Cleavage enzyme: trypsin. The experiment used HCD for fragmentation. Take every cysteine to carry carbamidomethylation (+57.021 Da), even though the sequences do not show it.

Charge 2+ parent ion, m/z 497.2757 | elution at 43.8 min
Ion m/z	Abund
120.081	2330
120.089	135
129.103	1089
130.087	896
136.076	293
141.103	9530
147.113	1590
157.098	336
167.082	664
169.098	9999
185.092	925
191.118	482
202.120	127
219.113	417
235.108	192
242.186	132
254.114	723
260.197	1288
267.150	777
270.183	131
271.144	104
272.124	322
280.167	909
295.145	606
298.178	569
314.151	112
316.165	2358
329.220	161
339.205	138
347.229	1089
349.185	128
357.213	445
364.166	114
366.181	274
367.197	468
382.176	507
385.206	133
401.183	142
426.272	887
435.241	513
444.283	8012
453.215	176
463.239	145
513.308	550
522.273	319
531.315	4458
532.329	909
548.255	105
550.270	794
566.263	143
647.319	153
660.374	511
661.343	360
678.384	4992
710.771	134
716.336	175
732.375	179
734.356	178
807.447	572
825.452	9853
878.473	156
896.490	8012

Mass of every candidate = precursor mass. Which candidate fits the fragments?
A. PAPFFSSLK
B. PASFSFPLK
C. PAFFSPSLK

PAFFSPSLK, candidate C.

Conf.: 99%
Peak identities: y1 = 147.113, y2 = 260.197, y3 = 347.229, y4 = 444.283, y5 = 531.315, y6 = 678.384, y7 = 825.452, y8 = 896.490, b2 = 169.098, b3 = 316.165, b4 = 463.239, b5 = 550.270, b6 = 647.319, b7 = 734.356, y1-H2O = 129.103, y1-NH3 = 130.087, y2-H2O = 242.186, y3-H2O = 329.220, y4-H2O = 426.272, y5-H2O = 513.308, y6-H2O = 660.374, y7-H2O = 807.447, y8-H2O = 878.473, b7-H2O = 716.336, a2 = 141.103, a4 = 435.241, a5 = 522.273, int. SP-CO = 157.098, int. SP-H2O = 167.082, int. SP = 185.092, int. AF-CO = 191.118, int. AF = 219.113, int. FS = 235.108, int. SPS-H2O = 254.114, int. FF-CO = 267.150, int. SPS = 272.124, int. PSL-H2O = 280.167, int. FF = 295.145, int. PSL = 298.178, int. FFS-H2O = 364.166, int. AFF = 366.181, int. FFS = 382.176, int. SPSL = 385.206, int. AFFS = 453.215, F immonium = 120.081